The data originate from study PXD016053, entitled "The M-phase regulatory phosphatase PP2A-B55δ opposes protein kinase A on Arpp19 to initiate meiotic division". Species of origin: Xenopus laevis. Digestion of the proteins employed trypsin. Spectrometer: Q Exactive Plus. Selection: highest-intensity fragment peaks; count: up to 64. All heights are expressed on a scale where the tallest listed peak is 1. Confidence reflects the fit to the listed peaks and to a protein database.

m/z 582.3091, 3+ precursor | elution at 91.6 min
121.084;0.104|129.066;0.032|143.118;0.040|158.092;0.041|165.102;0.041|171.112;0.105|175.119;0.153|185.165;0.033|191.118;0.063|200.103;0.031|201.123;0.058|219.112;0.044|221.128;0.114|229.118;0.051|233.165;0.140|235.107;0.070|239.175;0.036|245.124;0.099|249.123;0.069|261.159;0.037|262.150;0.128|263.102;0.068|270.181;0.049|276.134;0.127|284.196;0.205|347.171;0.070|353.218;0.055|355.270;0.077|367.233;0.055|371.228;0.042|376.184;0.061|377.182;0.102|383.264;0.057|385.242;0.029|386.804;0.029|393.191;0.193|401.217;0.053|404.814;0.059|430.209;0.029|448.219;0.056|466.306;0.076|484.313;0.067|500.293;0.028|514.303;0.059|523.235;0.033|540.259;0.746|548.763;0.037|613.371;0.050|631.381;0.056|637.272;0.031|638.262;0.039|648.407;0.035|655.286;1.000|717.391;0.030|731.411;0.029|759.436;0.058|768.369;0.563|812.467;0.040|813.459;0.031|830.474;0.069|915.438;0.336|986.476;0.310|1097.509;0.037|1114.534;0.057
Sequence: LGLVTFQAFIDFMSR
Probability: 99%
Formula: C82H125N19O21S; Calculated monoisotopic mass: 1743.9018 Da; Share of listed intensity explained: 89%; Bonds covered: 13 of 14; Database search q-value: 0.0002; Order taken from the database: L1-G2
Explained peaks:
a2 143.118
y1-NH3 158.092
b2 171.112
y1 175.119
int. AF-CO 191.118
int. QA 200.103
int. VT 201.123
int. AF 219.112
int. TF-CO 221.128
int. ID 229.118
int. FI-CO 233.165
int. DF-CO 235.107
y2-NH3 245.124
int. TF 249.123
int. FI 261.159
y2 262.150
int. DF 263.102
int. GLV 270.181
int. FQ 276.134
b3 284.196
int. FQA 347.171
a4 355.270
int. GLVT 371.228
int. FID 376.184
int. TFQ 377.182
b4 383.264
y3 393.191
int. TFQA 448.219
b5-H2O 466.306
b5 484.313
y4-NH3 523.235
y4 540.259
y9-H2O++ 548.763
b6-H2O 613.371
b6 631.381
y5-H2O 637.272
y5-NH3 638.262
y5 655.286
b7 759.436
y6 768.369
b8-H2O 812.467
b8 830.474
y7 915.438
y8 986.476
y9-NH3 1097.509
y9 1114.534